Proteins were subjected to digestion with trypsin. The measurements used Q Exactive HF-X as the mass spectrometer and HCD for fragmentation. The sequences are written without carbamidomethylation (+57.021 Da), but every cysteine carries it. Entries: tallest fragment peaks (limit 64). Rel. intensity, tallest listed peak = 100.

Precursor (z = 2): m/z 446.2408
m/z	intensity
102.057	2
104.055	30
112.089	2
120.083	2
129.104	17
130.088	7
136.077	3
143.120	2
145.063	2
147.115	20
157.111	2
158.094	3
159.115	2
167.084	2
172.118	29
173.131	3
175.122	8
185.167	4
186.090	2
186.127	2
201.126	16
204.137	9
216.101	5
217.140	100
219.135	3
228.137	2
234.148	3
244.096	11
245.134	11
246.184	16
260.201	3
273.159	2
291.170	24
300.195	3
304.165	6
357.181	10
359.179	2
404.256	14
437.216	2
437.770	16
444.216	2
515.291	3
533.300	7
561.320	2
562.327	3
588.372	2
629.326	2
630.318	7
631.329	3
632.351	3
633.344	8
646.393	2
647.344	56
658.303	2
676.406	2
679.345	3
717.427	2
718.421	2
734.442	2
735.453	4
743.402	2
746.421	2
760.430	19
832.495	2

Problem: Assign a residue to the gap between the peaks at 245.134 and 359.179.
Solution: The spacing of 114.045 matches asparagine (N), whose residue mass is 114.043.

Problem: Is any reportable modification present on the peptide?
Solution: No reportable modification.

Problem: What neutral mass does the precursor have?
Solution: 890.467 Da, i.e. (m/z − 1.00728) × 2.

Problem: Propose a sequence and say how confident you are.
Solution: MINELSGK [99%]

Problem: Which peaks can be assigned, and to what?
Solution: y1 (147.115), y2 (204.137), y3 (291.170), y4 (404.256), y5 (533.300), y6 (647.344), y7 (760.430), b2 (245.134), b3 (359.179), y1-H2O (129.104), y1-NH3 (130.088), y2-H2O (186.127), y3-H2O (273.159), y5-H2O (515.291), y6-NH3 (630.318), y7-NH3 (743.402), a2 (217.140), internal SG (145.063), internal LS-CO (173.131), internal LS (201.126), internal NE-CO (216.101), internal IN (228.137), internal NE (244.096), internal INE (357.181), internal NELS (444.216), E immonium (102.057), M immonium (104.055)

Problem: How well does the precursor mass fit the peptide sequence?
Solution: The theoretical m/z is 446.2339, which gives an error of +15.6 ppm.

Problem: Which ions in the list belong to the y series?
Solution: y1, y2, y3, y4, y5, y6 and y7.

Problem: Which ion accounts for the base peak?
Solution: m/z 217.140 corresponds to a2, i.e. the first 2 residues (MI), charge 1+, minus CO.